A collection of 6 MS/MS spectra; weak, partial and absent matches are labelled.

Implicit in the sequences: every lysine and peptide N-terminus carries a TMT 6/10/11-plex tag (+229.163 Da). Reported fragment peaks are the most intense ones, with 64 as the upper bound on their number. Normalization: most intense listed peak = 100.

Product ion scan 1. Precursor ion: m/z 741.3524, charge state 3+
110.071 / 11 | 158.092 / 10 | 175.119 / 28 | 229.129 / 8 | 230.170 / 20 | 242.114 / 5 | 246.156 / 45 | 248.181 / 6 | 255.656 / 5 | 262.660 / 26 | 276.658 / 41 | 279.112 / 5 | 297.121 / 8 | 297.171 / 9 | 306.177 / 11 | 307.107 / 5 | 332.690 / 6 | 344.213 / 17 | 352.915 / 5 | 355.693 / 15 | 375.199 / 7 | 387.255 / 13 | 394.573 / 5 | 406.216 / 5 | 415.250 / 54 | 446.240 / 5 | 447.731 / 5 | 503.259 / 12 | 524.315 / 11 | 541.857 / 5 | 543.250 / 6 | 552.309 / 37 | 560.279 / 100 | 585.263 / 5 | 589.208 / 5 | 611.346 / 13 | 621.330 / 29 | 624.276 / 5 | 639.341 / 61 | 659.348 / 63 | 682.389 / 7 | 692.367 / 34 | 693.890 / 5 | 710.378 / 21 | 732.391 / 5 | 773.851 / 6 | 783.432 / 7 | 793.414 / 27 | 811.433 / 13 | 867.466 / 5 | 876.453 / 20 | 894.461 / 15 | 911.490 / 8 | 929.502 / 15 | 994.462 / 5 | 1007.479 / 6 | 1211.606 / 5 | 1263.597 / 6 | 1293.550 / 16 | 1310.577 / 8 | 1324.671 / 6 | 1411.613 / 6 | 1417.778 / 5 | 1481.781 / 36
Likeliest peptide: unassigned
Neutral mass: 2221.035 Da

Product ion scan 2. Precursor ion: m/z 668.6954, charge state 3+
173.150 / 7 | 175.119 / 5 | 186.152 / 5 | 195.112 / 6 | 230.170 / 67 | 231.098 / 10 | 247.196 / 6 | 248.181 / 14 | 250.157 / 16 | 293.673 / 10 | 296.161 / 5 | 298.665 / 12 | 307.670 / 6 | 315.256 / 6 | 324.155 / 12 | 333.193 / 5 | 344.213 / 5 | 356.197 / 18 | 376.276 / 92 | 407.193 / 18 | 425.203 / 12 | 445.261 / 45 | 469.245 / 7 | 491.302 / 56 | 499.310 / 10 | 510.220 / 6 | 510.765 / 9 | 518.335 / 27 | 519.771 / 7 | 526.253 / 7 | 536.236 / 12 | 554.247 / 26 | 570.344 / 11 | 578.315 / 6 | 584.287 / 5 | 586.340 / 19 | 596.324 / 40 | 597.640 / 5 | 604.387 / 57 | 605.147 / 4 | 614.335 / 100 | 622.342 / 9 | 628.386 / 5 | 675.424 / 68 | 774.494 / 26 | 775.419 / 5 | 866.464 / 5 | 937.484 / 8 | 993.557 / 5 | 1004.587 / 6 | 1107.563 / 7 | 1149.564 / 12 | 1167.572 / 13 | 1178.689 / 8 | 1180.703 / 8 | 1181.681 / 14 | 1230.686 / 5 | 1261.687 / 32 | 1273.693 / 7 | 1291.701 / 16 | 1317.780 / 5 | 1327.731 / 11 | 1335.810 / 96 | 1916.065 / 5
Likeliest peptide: no reliable match
Neutral mass: 2003.064 Da

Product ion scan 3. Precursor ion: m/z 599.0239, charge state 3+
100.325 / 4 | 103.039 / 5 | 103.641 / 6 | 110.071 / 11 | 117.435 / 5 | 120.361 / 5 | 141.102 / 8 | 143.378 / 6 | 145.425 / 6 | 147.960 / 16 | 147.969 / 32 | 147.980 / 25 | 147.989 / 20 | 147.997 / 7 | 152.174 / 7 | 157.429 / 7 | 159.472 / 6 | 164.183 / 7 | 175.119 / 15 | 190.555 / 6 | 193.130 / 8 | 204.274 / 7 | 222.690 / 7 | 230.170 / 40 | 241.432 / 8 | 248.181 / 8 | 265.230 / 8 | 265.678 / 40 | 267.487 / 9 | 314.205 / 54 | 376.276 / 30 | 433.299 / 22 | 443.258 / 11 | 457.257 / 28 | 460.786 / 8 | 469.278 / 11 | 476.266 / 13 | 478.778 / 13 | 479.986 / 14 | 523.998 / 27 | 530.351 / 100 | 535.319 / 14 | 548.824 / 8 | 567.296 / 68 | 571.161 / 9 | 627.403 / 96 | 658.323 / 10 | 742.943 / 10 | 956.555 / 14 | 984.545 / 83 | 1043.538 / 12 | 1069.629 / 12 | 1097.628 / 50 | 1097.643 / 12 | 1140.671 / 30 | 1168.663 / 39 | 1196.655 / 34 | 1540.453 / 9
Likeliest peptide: RPSGQGTALAPPGK [probable, 95%]
Mods: only the fixed ones
Protein match: Treacle ribosome biosis factor 1 (TCOF1, A0A8C0M5L2)
Protein positions: 654-667
Neutral mass: 1794.050 Da
Fragment assignments: 230.17 intact tag | 265.68 y3^2 | 314.21 y4^2 | 376.28 y1 | 433.30 y2 | 457.26 b7^2 | 530.35 y3 | 627.40 y4 | 956.56 a8 | 984.55 b8 | 1069.63 a9 | 1097.63 b9 | 1140.67 a10 | 1168.66 b10

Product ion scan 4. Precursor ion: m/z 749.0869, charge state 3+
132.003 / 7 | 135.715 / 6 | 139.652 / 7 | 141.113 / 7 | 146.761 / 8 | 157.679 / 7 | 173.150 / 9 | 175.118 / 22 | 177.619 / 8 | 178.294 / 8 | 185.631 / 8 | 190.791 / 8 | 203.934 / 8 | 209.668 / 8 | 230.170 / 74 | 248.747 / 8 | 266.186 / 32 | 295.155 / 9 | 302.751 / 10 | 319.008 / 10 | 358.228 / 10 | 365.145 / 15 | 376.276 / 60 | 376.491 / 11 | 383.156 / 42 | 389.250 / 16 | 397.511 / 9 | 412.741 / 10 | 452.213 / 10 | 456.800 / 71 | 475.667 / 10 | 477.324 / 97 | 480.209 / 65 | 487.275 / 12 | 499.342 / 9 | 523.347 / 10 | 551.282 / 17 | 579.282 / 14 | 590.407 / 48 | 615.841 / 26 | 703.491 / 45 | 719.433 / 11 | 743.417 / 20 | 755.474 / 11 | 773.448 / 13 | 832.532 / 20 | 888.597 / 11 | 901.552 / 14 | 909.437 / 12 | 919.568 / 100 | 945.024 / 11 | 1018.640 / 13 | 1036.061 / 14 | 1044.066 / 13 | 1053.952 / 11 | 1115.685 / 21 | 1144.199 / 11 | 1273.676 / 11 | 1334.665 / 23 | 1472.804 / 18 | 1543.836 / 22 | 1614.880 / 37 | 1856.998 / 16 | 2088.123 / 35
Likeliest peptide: QEEKEQLEAALELTR [favoured, 70%]
Neutral mass: 2244.239 Da
Fragment assignments: 175.12 y1 | 230.17 intact tag | 358.23 b1 | 389.25 y3 | 487.28 b2 | 615.84 b6^2 | 743.42 precursor-17^3 | 773.45 y7 | 1036.06 b14^2 | 1472.80 b8 | 1543.84 b9 | 1614.88 b10 | 1857.00 b12

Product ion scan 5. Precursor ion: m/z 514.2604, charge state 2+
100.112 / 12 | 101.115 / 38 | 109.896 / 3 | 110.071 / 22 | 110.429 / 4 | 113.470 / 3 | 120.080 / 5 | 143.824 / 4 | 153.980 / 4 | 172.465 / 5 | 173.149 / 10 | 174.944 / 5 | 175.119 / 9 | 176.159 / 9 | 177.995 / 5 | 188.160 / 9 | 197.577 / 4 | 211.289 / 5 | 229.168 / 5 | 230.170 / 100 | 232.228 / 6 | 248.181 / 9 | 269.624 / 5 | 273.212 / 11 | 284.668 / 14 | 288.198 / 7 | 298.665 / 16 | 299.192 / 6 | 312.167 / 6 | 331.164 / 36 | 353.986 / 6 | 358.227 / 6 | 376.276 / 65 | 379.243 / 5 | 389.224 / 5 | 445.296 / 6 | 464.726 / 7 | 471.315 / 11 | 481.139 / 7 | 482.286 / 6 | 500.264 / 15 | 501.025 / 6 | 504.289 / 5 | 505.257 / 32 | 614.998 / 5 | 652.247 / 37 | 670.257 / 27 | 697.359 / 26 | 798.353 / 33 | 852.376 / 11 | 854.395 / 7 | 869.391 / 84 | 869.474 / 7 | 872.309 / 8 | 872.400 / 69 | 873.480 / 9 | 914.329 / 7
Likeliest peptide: no reliable match
Neutral mass: 1026.506 Da

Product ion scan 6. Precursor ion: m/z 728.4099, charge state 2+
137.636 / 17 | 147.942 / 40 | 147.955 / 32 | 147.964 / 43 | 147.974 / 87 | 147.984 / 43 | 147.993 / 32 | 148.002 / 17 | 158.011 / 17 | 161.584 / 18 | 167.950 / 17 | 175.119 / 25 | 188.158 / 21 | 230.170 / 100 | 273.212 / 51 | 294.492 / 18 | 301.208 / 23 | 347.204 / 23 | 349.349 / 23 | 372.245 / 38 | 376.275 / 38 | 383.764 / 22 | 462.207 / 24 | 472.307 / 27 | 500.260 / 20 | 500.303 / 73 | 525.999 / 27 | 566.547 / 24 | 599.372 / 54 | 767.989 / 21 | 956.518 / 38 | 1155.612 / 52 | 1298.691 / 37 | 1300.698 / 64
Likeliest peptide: AAQVQPVGEATR [favoured, 80%]
Neutral mass: 1454.805 Da
Fragment assignments: 175.12 y1 | 230.17 intact tag | 273.21 a1 | 301.21 b1 | 347.20 y3 | 372.25 b2 | 472.31 a3 | 500.30 b3 | 599.37 b4 | 956.52 y9 | 1155.61 y11

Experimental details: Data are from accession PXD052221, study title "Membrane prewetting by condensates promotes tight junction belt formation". Origin (species): Canis lupus familiaris. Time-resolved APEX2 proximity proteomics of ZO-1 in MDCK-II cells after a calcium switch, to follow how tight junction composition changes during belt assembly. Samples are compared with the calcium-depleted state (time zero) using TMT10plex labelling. Proteolytic enzyme: trypsin. Instrument of acquisition: Orbitrap Fusion Lumos.